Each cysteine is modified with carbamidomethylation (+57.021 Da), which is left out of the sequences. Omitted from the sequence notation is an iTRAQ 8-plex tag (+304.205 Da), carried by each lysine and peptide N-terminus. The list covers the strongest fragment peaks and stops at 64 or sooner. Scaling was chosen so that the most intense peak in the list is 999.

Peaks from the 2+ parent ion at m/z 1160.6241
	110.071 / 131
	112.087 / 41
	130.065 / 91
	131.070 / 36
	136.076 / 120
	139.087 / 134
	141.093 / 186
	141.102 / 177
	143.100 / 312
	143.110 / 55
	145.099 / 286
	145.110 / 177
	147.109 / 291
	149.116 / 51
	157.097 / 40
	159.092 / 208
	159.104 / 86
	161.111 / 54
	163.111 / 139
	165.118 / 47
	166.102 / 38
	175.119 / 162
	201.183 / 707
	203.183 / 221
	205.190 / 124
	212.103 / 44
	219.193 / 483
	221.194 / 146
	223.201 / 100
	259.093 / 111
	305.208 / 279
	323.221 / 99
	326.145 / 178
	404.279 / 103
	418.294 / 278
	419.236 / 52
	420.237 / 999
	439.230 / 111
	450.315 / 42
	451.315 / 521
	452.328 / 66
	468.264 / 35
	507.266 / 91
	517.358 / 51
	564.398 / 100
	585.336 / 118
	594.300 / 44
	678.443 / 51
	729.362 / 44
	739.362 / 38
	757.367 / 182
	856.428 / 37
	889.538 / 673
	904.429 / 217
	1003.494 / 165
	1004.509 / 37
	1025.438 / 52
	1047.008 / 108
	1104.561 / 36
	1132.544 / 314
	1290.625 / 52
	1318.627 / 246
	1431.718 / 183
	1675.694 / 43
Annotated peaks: {"136.08": "imm Y", "159.09": "imm W", "305.21": "whole tag", "326.15": "internal PNN", "420.24": "b1", "439.23": "internal IPNN", "451.32": "y1", "507.27": "b2", "564.40": "y2", "594.30": "b3", "678.44": "y3", "729.36": "a4", "739.36": "b4-H2O", "757.37": "b4", "889.54": "y5", "904.43": "b5", "1003.49": "b6", "1132.54": "b7", "1290.63": "a8", "1318.63": "b8", "1431.72": "b9"}
Plausible peptides: {"N(+0.98)SSYFVEWIPNNIK": "almost certain, 99%"}
Molecular formula: C94[13C]14H162N24[15N]2O30
Calculated monoisotopic mass: 2319.2361 Da
Mass error: -1.0 ppm
Bond coverage: 12 of 13
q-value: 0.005
Order taken from the database: P10-N11

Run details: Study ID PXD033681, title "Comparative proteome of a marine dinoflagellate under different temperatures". The sample material stems from Prorocentrum donghaiense. Experimental condition: material: cells; medium: K medium in filtered seawater (30 psu); itraq mix: 19, 22, 25 and 28 °C, two biological replicates each. The sample was digested using trypsin. For these measurements the instrument was Q Exactive and fragmentation was done by HCD.